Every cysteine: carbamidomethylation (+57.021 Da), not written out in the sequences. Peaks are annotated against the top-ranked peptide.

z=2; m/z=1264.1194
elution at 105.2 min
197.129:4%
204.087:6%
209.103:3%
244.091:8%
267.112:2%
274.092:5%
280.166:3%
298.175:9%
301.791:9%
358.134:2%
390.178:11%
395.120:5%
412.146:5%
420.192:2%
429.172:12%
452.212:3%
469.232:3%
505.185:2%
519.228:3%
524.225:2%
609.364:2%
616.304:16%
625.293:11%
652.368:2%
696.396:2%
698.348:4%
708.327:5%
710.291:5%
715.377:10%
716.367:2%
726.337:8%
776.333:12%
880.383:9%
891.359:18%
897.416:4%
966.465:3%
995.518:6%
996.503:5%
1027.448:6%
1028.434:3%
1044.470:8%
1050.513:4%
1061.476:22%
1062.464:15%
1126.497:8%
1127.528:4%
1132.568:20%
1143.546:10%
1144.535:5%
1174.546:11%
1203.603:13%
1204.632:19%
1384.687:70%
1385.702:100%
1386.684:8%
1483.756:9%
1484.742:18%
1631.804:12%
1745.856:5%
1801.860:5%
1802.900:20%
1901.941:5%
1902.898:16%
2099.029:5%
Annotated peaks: 1385.702 is y12 iso1, 1384.687 is y12, 1061.476 is y9, 891.359 is y7, 616.304 is int PVTGNF, 429.172 is b4, 776.333 is y6, 625.293 is b6, 390.178 is y3, 1174.546 is y10, 1143.546 is b11, 1483.756 is y13, 880.383 is b9-NH3, 298.175 is int PVT, 1044.470 is b10, 1126.497 is b11-NH3, 726.337 is b7, 1027.448 is b10-NH3, 1801.860 is y16, 2099.029 is y19, 412.146 is b4-NH3, 708.327 is b7-H2O, 897.416 is b9, 698.348 is a7, 519.228 is y4, 280.166 is int PVT-H2O, 358.134 is int NQD, 524.225 is int AWEH
Peptide call: ANQDPVTGNFVPLLGIDAWEHAY (prob. 99%)
Error: +2.5 ppm
Intensity explained: 60%
Bond coverage: 12 of 22
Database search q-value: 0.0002
Peptide ends: one end was not made by the enzyme
Order taken from the database: A1-D4, P5-V6, G8-N9, P12-L13, G15-I16, A18-W19, H21-Y23

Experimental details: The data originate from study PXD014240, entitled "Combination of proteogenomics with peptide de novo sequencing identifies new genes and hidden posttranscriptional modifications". Species of origin: Sordaria macrospora. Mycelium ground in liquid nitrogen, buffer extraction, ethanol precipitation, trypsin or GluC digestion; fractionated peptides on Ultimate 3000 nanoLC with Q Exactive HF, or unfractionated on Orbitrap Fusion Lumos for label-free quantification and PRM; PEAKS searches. Sample conditions: strain: R19027 (wild type); genotype: wild type; genome: PRJNA391581; material: mycelium; time: 7 days; medium: BMM liquid medium; method: trypsin digestion, pH 8. Cleavage enzyme: trypsin.